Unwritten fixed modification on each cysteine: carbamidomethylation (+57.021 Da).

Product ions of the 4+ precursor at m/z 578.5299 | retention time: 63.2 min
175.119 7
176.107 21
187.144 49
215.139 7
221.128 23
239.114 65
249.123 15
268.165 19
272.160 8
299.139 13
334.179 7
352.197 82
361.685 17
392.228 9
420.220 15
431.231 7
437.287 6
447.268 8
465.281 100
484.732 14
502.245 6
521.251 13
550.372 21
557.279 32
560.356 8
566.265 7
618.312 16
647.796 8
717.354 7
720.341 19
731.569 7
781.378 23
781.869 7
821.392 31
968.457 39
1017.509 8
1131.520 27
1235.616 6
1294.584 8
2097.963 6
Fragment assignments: 175.119: y1; 420.220: y4; 557.279: y5; 720.341: y6; 821.392: y7; 968.457: y8; 484.732: y8++; 1131.520: y9; 566.265: y9++; 1294.584: y10; 647.796: y10++; 781.378: y13++; 521.251: y13+++; 249.123: b2; 1017.509: b8; 221.128: a2; 268.165: internal-PGL; 431.231: internal-PGLY; 502.245: internal-CK(gg)V
Assignment: FTCK(gg)VPGLYYFTYHASSR
Posterior probability: 99%
Other candidates: none in contention
Modified residues: a diglycine remnant of ubiquitin on K4 | Elemental formula: C107H151N27O29S | Theoretical neutral mass: 2310.0892 Da | Bonds covered: 10 of 17 | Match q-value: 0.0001 | Measured neutral mass: 2310.090 Da

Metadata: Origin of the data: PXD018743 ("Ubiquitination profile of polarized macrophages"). Derived from Mus musculus. Experimental condition: material: macrophages; treatment: vehicle (PBS); extract: K-ε-GG ubiquitin remnant peptide enrichment. The peptides result from digestion with trypsin. These are HCD spectra acquired on Q Exactive.